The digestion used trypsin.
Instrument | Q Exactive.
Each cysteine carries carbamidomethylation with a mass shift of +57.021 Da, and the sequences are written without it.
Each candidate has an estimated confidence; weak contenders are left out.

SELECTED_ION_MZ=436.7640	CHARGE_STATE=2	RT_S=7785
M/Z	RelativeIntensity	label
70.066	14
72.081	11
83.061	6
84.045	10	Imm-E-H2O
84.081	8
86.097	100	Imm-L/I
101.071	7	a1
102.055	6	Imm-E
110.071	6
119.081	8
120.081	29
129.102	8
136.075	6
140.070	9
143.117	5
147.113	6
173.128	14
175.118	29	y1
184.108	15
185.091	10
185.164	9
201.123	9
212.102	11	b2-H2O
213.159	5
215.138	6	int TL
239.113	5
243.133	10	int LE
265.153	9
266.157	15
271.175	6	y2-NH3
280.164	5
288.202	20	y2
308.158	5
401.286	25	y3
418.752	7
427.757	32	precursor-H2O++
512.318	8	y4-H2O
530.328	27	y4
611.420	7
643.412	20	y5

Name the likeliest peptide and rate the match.
QTLEILR
Confidence in the match: 98%